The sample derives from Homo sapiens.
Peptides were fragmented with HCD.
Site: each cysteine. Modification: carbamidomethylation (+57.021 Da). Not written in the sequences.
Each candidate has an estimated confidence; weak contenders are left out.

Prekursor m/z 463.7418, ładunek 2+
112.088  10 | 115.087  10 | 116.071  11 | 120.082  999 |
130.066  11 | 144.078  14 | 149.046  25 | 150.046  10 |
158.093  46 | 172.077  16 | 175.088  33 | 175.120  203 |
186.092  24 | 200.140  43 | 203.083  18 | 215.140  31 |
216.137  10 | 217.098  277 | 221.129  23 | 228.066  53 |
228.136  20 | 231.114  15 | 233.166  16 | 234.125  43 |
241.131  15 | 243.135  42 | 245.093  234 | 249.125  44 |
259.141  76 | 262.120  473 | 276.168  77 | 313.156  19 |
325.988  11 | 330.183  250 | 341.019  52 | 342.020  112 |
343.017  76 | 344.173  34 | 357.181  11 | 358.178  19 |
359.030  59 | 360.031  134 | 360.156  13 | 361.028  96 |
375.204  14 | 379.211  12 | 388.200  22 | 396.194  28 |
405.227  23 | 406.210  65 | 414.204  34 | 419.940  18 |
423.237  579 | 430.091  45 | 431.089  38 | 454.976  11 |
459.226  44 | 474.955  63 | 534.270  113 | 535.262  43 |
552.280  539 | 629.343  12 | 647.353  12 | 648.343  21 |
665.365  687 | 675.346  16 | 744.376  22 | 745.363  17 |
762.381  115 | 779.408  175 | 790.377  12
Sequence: FNIEFTR (99%)
Theoretical neutral mass: 925.4658 Da
Precursor error: +3.5 ppm
Protein match: Protein arginine N-methyltransferase 1 (PRMT1, Q99873)
Residues: 288-294
Neutral mass: 925.469 Da
Fragment annotation: 112.088 [immonium R-NH3], 120.082 [immonium F], 158.093 [y1-NH3], 175.120 [y1], 200.140 [internal-NI-CO], 215.140 [internal-IE-CO], 221.129 [internal-FT-CO], 228.136 [internal-NI], 231.114 [internal-FT-H2O], 234.125 [a2], 243.135 [internal-IE], 245.093 [b2-NH3], 249.125 [internal-FT], 259.141 [y2-NH3], 262.120 [b2], 276.168 [y2], 357.181 [internal-NIE], 358.178 [b3-NH3], 375.204 [b3], 405.227 [y3-H2O], 406.210 [y3-NH3], 423.237 [y3], 534.270 [y4-H2O], 552.280 [y4], 647.353 [y5-H2O], 648.343 [y5-NH3], 665.365 [y5], 762.381 [y6-NH3], 779.408 [y6]